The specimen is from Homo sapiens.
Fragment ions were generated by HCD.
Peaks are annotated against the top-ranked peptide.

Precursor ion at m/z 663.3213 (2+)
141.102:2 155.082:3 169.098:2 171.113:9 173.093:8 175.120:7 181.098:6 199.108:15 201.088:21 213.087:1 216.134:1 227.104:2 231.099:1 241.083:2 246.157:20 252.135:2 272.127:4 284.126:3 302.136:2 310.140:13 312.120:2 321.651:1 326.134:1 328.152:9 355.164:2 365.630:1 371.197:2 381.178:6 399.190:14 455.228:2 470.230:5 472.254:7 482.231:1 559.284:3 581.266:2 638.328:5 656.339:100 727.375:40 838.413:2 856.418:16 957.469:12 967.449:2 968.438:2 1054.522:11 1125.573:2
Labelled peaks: {"656.34": "y6", "727.38": "y7", "201.09": "b2", "246.16": "y2", "856.42": "y8", "199.11": "int(PT)", "399.19": "int(EAPT)", "310.14": "int(PTE-H2O)", "957.47": "y9", "1054.52": "y10", "328.15": "int(PTE)", "171.11": "int(PT-CO)", "173.09": "a2", "472.25": "y4", "175.12": "y1", "181.10": "int(PT-H2O)", "470.23": "b5", "638.33": "y6-H2O", "272.13": "b3", "284.13": "int(TEA-H2O)", "559.28": "y5", "302.14": "int(TEA)", "838.41": "y8-H2O", "169.10": "int(AP)", "455.23": "y4-NH3", "141.10": "int(AP-CO)", "227.10": "int(PE)", "231.10": "int(TE)", "213.09": "int(TE-H2O)"}
Proposed sequence: AEAPTEAPSPEAR
Reliability: 99%
Molecular formula: C55H88N16O22; Calculated mass: 1324.6259 Da; Error: +1.6 ppm; Matched intensity: 91%; Residues whose order the peaks leave open: A1-E2, P10-E11